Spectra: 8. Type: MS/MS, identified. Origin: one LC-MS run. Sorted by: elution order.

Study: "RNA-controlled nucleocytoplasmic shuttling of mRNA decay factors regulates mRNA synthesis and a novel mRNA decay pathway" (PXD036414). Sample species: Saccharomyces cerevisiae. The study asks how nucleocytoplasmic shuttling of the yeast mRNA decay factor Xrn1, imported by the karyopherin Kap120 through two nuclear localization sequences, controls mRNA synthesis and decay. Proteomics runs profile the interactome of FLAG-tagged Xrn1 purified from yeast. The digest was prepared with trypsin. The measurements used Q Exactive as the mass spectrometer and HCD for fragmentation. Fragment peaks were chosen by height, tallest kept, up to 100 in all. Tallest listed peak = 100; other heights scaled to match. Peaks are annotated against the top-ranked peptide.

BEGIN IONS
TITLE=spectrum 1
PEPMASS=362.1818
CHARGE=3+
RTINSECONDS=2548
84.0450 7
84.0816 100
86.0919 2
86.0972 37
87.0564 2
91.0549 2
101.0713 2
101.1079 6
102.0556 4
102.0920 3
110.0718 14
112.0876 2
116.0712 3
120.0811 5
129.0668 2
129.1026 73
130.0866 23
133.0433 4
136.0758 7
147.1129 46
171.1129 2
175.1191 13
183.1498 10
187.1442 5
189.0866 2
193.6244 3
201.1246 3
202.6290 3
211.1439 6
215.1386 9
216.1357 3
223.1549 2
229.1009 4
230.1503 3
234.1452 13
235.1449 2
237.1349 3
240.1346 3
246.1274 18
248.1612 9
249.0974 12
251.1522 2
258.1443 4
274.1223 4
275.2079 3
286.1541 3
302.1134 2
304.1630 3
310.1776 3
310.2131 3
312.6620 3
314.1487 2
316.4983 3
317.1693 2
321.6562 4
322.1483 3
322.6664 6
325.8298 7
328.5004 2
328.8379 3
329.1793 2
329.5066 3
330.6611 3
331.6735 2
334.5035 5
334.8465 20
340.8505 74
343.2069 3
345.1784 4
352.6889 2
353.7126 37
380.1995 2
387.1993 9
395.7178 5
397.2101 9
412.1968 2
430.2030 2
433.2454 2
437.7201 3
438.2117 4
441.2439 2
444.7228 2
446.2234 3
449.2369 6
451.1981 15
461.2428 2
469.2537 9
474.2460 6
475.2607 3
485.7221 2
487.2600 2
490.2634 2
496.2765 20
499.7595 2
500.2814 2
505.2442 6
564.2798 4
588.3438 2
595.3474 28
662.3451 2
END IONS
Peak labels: y1 +K (147.1129), y2 +K (275.2079), y3++ +E (202.6290), y5++ +EE (331.6735), y6++ +K (395.7178), y7++ +F (469.2537), y1-H2O (129.1026), y1-NH3 (130.0866), y3-H2O++ (193.6244), y4-H2O++ (258.1443), y5-H2O++ (322.6664), p-CH4SO+++ (340.8505), imm E-H2O (84.0450), imm K-NH3 (84.0816), imm K (101.1079), imm E (102.0556), imm F (120.0811)
Peptide call: M(ox)FKEEEKK 0.90
Molecular formula: C47H77N11O16S
Mass error: -3.2 ppm
Bonds covered: 6 of 7

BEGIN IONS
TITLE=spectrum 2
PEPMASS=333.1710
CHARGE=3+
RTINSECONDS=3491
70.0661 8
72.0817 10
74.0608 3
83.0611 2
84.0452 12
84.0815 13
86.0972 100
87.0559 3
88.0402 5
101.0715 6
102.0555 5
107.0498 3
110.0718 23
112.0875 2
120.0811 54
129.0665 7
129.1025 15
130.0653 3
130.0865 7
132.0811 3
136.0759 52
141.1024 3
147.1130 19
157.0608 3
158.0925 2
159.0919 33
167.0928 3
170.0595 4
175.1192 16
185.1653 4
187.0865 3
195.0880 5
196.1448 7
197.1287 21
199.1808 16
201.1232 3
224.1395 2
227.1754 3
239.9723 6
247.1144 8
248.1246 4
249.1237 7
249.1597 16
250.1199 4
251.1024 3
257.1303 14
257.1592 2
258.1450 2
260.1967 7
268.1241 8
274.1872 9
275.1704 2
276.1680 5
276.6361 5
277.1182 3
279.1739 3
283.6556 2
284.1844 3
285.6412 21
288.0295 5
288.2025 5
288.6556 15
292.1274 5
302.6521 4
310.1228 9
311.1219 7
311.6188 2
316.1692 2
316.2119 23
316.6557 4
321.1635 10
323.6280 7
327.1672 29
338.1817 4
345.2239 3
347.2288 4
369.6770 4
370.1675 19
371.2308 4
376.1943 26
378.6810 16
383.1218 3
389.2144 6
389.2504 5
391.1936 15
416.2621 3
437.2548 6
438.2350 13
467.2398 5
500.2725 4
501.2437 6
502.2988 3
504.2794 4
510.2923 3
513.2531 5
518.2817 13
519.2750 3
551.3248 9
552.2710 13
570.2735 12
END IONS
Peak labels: y1 +R (175.1192), y3 +SN (376.1943), y4 +H (513.2531), y4++ (257.1303), y5 +G (570.2735), y5++ (285.6412), y6++ +W (378.6810), y1-NH3 (158.0925), y4-H2O++ (248.1246), y5-H2O++ (276.6361), y6-H2O++ (369.6770), y6-NH3++ (370.1675), b2-H2O (224.1395), b4-H2O (467.2398), b5-H2O++ (302.6521), a1 (101.0715), p-H2O+++ (327.1672), imm Q-NH3 (84.0452), imm L/I (86.0972), imm N (87.0559), imm H (110.0718), imm R-NH3 (112.0875), imm W (159.0919)
Peptide call: QLWGHSNR 0.99
Molecular formula: C43H64N16O12
Mass error: +2.2 ppm
Bonds covered: 5 of 7

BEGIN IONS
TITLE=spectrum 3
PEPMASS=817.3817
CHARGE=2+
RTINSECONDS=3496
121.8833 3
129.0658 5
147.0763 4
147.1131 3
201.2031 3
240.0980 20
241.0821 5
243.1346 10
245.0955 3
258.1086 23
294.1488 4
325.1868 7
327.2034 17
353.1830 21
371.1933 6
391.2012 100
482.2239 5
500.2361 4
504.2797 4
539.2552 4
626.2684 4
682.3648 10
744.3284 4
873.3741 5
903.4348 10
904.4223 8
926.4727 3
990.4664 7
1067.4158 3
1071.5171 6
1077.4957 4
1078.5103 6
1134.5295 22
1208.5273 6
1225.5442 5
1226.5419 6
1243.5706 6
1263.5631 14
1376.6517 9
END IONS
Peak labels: y1 +K (147.1131), y2 +M(ox) (294.1488), y3 +P (391.2012), y4 +I (504.2797), y8 (903.4348), y9 +S (990.4664), y10 +S (1077.4957), y10++ (539.2552), y11 +G (1134.5295), y12 +E (1263.5631), y13 +L (1376.6517), b2 +EQ (258.1086), b3 +L (371.1933), b4 +E (500.2361), b12 (1243.5706), y3-CH4SO (327.2034), y9-CH4SO (926.4727), b2-H2O (240.0980), b2-NH3 (241.0821), b3-H2O (353.1830), b4-H2O (482.2239), b12-H2O (1225.5442), b12-NH3 (1226.5419), int. LE (243.1346), int. PM(ox) (245.0955), int. NIP (325.1868)
Peptide call: EQLEGSSGNNNIPM(ox)K 0.99
Molecular formula: C65H108N20O27S
Mass error: +4.6 ppm
Bonds covered: 10 of 14

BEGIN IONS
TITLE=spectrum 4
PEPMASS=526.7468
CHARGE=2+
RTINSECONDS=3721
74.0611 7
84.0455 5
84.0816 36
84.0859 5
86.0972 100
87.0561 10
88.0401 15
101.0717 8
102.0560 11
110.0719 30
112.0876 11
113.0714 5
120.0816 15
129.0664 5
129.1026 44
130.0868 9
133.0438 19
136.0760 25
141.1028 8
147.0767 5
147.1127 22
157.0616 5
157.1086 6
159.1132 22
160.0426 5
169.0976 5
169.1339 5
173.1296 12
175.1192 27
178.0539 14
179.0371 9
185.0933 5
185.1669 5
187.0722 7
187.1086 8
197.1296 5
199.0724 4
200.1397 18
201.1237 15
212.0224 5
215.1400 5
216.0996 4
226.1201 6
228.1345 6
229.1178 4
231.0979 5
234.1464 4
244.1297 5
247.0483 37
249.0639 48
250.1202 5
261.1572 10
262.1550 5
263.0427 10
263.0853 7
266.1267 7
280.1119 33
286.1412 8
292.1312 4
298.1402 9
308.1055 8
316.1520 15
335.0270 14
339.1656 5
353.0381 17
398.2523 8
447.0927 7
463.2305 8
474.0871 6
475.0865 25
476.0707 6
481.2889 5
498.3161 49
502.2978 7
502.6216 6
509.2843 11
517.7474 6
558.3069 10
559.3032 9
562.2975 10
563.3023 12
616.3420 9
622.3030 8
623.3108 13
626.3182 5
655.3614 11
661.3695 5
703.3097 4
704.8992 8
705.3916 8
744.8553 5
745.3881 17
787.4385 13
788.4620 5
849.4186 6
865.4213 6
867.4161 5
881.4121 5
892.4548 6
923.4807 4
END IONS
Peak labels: y1 +K (147.1127), y2 +N (261.1572), y4 +LQ (502.2978), y5 +N (616.3420), y6 +E (745.3881), y7 +F (892.4548), b2 +C(cam)F (308.1055), y1-H2O (129.1026), y1-NH3 (130.0868), y2-NH3 (244.1297), a1 (133.0438), a2 (280.1119), p-H2O++ (517.7474), imm E-H2O (84.0455), imm K-NH3 (84.0816), imm L/I (86.0972), imm N (87.0561), imm Q (101.0717), imm E (102.0560), imm F (120.0816)
Peptide call: C(cam)FENLQNK 0.99
Molecular formula: C44H69N13O15S
Mass error: +3.2 ppm
Bonds covered: 6 of 7

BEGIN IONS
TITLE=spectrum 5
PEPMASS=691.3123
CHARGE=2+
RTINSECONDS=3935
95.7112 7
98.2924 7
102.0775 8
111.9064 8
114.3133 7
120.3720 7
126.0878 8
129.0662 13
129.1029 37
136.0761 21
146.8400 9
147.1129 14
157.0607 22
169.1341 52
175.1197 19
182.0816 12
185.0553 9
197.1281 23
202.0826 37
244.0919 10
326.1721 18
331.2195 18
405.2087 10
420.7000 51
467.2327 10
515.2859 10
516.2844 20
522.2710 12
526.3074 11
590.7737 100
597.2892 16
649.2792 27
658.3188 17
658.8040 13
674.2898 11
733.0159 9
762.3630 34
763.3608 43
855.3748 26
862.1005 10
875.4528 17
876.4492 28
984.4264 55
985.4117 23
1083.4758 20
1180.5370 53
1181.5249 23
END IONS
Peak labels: y1 +K (147.1129), y5 (597.2892), y7 +EE (855.3748), y8 +E (984.4264), y9 +V (1083.4758), y10 +P (1180.5370), y10++ (590.7737), b2 +SN (202.0826), b9 (985.4117), y1-H2O (129.1029), b2-NH3 (185.0553), int. PVE (326.1721), imm Y (136.0761)
Peptide call: SNPVEEEAEYSK 0.99
Molecular formula: C58H88N14O25
Mass error: +4.0 ppm
Bonds covered: 7 of 11

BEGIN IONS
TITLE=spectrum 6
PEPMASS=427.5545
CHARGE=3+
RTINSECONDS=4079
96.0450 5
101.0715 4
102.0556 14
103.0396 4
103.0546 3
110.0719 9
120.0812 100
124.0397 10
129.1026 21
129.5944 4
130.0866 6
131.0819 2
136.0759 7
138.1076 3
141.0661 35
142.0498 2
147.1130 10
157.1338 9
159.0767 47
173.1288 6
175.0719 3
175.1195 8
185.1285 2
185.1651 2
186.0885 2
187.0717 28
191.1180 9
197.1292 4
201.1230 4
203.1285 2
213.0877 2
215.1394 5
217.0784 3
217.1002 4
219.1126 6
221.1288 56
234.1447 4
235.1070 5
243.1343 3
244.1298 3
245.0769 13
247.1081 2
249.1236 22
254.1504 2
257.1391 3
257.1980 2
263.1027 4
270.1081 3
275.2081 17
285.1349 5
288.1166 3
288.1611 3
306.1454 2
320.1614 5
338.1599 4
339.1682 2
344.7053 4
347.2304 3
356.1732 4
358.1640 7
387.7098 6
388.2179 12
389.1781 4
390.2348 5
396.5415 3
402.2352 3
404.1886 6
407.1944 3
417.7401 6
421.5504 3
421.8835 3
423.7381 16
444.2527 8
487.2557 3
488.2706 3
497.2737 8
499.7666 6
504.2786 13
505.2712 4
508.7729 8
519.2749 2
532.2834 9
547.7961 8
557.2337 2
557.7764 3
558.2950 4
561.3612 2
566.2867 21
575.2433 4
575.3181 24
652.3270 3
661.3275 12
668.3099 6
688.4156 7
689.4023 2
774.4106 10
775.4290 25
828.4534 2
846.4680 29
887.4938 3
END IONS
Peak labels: y1 +K (147.1130), y2 +K (275.2081), y2++ (138.1076), y3 +D (390.2348), y4 +N (504.2786), y5 +A (575.3181), y5++ (288.1611), y6++ +L (344.7053), y7 +S (775.4290), y7++ (388.2179), y8 +A (846.4680), y8++ (423.7381), y9++ +F (497.2737), y10++ +T (547.7961), b2 +GE (187.0717), b3 +T (288.1166), y1-H2O (129.1026), y1-NH3 (130.0866), y2-H2O (257.1980), y2-NH3++ (129.5944), y4-NH3 (487.2557), y4-NH3++ (244.1298), y8-H2O (828.4534), y9-H2O++ (488.2706), b3-H2O (270.1081), b6-H2O (575.2433), a2 (159.0767), p-H2O+++ (421.5504), p-NH3+++ (421.8835), int. LA-CO (157.1338), int. SL-CO (173.1288), int. LA (185.1285), int. AN (186.0885), int. FA-CO (191.1180), int. SL (201.1230), int. FA (219.1126), int. TF-CO (221.1288), int. TF (249.1236), int. FAS (306.1454), int. TFA (320.1614), int. TFAS (407.1944), imm E (102.0556), imm F (120.0812)
Peptide call: GETFASLANDKK 0.99
Molecular formula: C55H89N15O20
Mass error: +0.7 ppm
Bonds covered: 10 of 11

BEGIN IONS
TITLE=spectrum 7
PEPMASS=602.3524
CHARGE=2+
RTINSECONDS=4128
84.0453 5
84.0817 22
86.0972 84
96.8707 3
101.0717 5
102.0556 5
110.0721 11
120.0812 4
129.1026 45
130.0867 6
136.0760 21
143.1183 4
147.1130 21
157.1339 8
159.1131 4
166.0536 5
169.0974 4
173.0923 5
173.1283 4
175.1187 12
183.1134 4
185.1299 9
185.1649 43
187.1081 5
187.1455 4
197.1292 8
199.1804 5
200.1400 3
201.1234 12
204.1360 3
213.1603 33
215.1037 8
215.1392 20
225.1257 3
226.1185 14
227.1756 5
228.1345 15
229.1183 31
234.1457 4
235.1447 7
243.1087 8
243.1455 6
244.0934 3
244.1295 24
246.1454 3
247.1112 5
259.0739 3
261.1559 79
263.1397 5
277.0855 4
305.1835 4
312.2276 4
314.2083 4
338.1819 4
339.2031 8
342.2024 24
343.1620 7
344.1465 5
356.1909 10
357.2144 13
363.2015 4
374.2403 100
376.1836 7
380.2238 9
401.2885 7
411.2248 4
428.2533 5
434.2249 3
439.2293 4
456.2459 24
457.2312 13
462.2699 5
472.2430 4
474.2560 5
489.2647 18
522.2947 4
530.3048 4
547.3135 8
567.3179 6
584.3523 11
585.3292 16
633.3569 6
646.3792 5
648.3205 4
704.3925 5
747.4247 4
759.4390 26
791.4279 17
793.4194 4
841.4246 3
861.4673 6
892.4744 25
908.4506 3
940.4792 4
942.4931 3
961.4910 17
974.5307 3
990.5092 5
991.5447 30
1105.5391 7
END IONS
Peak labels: y1 +K (147.1130), y3 +SA (305.1835), y6 +TLN (633.3569), y7 +A (704.3925), y8 +S (791.4279), y9 +T (892.4744), y10 +V (991.5447), b2 +VI (213.1603), b3 +V (312.2276), y1-H2O (129.1026), y1-NH3 (130.0867), y2-H2O (200.1400), y2-NH3 (201.1234), a2 (185.1649), int. IVT (314.2083), imm K-NH3 (84.0817), imm L/I (86.0972)
Peptide call: VIVTSATLNSAK 0.99
Molecular formula: C52H94N14O18
Mass error: +2.7 ppm
Bonds covered: 7 of 11

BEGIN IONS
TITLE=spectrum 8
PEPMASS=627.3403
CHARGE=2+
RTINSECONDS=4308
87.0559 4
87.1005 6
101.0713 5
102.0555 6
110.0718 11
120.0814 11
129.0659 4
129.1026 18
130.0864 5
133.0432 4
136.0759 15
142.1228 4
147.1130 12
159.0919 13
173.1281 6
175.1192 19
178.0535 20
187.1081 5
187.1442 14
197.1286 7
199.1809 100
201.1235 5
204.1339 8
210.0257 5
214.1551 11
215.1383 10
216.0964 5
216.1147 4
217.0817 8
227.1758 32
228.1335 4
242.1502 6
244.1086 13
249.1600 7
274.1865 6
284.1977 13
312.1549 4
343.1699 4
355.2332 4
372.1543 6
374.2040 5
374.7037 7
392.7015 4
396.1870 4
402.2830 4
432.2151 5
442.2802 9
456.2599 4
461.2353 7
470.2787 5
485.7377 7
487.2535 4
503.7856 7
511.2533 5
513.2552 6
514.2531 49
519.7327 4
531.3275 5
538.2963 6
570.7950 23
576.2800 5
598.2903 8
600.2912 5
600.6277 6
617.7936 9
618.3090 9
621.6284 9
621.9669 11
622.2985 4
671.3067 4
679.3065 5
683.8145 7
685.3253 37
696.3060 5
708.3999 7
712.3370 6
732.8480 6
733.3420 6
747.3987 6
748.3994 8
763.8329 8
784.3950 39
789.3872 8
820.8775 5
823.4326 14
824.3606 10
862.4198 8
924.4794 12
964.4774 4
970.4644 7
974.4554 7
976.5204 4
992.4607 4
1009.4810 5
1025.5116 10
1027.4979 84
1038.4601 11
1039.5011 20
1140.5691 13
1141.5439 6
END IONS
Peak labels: y1 +K (147.1130), y2 +G (204.1339), y4 +EQ (461.2353), y5 +H (598.2903), y6 +S (685.3253), y6++ (343.1699), y7 +V (784.3950), y7++ (392.7015), y8 +W (970.4644), y8++ (485.7377), y9 +G (1027.4979), y9++ (514.2531), y10 +I (1140.5691), y10++ (570.7950), b2 +II (227.1758), b3 +G (284.1977), b4 +W (470.2787), y1-H2O (129.1026), y1-NH3 (130.0864), y2-NH3 (187.1081), y9-H2O (1009.4810), a2 (199.1809), a4 (442.2802), int. GW-CO (216.1147), int. GW (244.1086), int. IGWV (456.2599), imm Q (101.0713), imm E (102.0555), imm H (110.0718), imm W (159.0919)
Peptide call: IIGWVSHEQGK 0.90
Molecular formula: C57H88N16O16
Mass error: +7.7 ppm
Bonds covered: 9 of 10